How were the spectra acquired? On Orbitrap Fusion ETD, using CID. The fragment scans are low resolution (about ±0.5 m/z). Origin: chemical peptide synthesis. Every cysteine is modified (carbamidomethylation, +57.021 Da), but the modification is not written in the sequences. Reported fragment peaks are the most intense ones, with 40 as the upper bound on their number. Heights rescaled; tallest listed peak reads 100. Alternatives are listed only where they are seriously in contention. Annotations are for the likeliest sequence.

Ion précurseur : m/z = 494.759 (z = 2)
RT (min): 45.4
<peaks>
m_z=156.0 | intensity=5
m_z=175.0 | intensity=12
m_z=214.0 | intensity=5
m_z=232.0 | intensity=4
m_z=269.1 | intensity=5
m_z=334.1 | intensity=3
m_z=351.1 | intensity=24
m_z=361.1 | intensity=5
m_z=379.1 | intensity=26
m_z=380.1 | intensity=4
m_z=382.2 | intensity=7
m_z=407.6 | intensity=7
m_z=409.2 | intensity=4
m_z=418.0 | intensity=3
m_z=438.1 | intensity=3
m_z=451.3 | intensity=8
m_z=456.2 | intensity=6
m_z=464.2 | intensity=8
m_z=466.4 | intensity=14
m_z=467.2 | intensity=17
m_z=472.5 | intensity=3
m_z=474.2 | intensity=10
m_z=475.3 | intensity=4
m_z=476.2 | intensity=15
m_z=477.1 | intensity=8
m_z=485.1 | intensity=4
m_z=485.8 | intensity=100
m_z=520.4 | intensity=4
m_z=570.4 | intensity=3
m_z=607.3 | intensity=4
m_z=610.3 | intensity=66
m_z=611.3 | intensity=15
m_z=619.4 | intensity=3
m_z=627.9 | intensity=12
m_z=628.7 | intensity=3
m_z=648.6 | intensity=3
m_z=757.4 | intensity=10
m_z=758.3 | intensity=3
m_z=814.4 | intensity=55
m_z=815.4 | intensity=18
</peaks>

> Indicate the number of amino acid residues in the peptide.
Length: 9 residues.

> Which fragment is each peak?
485.8 (prec-H2O++) | 610.3 (y5) | 814.4 (y7) | 379.1 (b4) | 351.1 (a4) | 611.3 (y5 13C) | 175.0 (b2) | 474.2 (b5-H2O) | 757.4 (y6) | 464.2 (a5) | 451.3 (y8++) | 382.2 (y3) | 156.0 (y1) | 361.1 (b4-H2O) | 214.0 (b3-H2O) | 269.1 (y2) | 380.1 (b4 13C) | 232.0 (b3) | 607.3 (b6) | 475.3 (b5-H2O 13C) | 758.3 (y6 13C)

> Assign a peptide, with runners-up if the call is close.
SSGFIDLLH
Est. probability: 99%

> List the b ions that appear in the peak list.
b2, b3, b4 and b6.